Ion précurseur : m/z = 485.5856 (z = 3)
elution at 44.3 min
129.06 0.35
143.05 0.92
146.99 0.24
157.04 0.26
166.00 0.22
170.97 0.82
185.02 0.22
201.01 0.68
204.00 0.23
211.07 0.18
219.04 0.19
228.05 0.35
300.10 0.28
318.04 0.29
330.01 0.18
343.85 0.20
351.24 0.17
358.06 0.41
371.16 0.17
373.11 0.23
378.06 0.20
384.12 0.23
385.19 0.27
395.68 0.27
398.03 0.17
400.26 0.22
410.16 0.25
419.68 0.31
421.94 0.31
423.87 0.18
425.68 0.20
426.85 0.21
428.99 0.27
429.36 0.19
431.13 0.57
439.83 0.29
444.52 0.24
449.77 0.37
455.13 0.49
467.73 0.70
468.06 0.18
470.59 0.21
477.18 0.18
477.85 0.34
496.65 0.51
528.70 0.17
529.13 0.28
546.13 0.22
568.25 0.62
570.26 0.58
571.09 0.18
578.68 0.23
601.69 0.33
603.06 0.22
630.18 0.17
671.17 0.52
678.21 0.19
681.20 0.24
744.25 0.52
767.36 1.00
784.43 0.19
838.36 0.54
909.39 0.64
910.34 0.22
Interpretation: VAEVM[Oxidation]AAAQHGGLGK, probability 99%
Modifications: oxidation on M5 | Monoisotopic mass: 1453.7347 Da | Explained intensity: 43% | Backbone bonds with an ion: 12 of 14 | Organism: Cupriavidus necator | Precursor neutral mass: 1453.735 Da | Order not fixed by the main ion series: A8-Q9
Assigned peaks:
129.06 y1-H2O
143.05 a2
146.99 y1
170.97 b2
204.00 y2
300.10 b3
371.16 a4 or b8-H2O^2+
384.12 y8^2+
419.68 y9^2+
431.13 y5
455.13 y10^2+
528.70 y11^2+
546.13 b5
568.25 y6
570.26 b12^2+
578.68 y12^2+
678.21 y14^2+
767.36 y8
838.36 y9
909.39 y10
910.34 y10 13C

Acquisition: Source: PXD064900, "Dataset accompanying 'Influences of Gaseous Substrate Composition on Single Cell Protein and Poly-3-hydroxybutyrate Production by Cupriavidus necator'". The biological source of the sample is Cupriavidus necator H16. Conditions of this sample: strain: H16 (ATCC 17699); material: cell pellet; medium: defined minimal medium DSM 55 modified. Digestion: trypsin. The mass spectrometer used for acquisition was Orbitrap Fusion Lumos. Fragments were measured at unit resolution, so match them within 0.5 m/z.